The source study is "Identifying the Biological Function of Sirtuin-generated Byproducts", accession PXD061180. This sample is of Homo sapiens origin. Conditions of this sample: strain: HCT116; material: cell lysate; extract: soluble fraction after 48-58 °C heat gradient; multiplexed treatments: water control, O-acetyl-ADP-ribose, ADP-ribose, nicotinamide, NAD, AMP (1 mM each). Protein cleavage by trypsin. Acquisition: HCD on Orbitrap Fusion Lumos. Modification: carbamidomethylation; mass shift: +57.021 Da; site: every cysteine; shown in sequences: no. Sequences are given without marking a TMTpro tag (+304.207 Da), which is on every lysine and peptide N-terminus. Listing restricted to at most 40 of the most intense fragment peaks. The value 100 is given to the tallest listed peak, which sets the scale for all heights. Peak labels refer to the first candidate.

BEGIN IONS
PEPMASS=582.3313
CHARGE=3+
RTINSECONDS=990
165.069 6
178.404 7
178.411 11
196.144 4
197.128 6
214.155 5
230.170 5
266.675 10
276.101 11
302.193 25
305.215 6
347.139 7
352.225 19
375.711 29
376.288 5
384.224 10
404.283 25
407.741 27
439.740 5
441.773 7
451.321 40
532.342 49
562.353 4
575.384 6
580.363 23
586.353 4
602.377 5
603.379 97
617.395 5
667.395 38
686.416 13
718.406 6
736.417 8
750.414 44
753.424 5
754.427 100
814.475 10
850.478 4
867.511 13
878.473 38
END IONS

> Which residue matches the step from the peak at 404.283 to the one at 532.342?
The gap amounts to 128.059; the matching residue is glutamine (Q) at residue mass 128.059.

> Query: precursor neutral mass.
Result 1743.972 Da; calc: (m/z − 1.00728) × 3.

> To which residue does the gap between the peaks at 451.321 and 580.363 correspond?
The interval measures 129.042 and matches glutamate (E), residue mass 129.043.

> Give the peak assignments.
276.101 internal-M[+15.9949]Q; 305.215 intact tag; 347.139 internal-QAM[+15.9949]; 376.288 a1; 404.283 b1; 451.321 y1; 532.342 b2; 562.353 y2-18; 575.384 a3; 580.363 y2; 586.353 b3-17; 603.379 b3; 667.395 y3; 686.416 b4-64; 736.417 y4-18; 750.414 b4; 754.427 y4; 814.475 b5-64; 850.478 y5-17; 867.511 y5; 878.473 b5

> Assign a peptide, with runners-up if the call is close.
VQAM[+15.9949]QISSEK - 99%